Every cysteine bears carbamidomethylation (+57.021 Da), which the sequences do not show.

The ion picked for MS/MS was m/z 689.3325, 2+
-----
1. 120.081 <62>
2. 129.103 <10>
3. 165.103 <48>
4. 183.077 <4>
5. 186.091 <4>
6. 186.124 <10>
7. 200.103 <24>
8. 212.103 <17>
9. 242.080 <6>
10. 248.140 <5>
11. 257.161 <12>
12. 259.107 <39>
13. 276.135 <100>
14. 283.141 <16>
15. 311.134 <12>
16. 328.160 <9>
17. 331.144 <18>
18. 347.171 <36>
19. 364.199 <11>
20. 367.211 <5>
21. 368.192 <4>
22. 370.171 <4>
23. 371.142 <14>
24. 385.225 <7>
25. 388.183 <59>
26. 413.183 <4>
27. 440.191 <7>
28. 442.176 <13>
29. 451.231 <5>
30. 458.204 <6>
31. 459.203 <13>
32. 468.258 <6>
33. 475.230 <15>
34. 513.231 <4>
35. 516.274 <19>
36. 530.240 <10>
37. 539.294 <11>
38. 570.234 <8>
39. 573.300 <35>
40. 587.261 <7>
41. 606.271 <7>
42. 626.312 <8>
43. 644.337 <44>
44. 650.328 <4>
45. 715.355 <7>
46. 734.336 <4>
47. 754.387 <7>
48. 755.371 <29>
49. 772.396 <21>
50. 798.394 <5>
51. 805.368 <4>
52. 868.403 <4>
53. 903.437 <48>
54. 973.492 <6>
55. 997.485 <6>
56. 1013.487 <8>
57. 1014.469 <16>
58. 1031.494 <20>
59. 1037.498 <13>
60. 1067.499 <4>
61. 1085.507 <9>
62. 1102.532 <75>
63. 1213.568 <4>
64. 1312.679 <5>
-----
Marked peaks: imm(F) (120.081); GK internal (186.124); QA internal (200.103); PN internal (212.103); a2 (248.140); AGK internal (257.161); b2-NH3 (259.107); b2 (276.135); PNA internal (283.141); QAQ internal (328.160); AQM internal (331.144); b3 (347.171); y4-H2O (370.171); y4 (388.183); b4-NH3 (458.204); QAQM internal (459.203); b4 (475.230); y5 (516.274); y6 (573.300); b5 (606.271); y7 (644.337); b6 (734.336); y8-H2O (754.387); y8-NH3 (755.371); y8 (772.396); b7 (805.368); y9 (903.437); y10-H2O (1013.487); y10-NH3 (1014.469); y10 (1031.494); y11-NH3 (1085.507); y11 (1102.532); y12-NH3 (1213.568)
Interpretation: FQAQMQAGKPNAS
Estimated confidence: 99%
Modified residues: none | Explained intensity: 75% | Bond coverage: 8 of 12 | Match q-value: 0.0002 | From protein: Prefoldin subunit 5-like (LOC113507712, A0A7E5X235) | Stretches of unproven order: F1-Q2, P10-S13

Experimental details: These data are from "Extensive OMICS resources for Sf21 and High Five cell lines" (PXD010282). Species listed for the study: Spodoptera frugiperda and Trichoplusia ni. Experimental condition: strain: High Five; material: cells; extract: tryptic peptides, high pH reversed-phase prefractionated; method: MaxQuant Andromeda peak list, HCD FTMS. Digestion protease: trypsin. Fragment m/z values are singly charged equivalents where a charge could be assigned, and as recorded otherwise.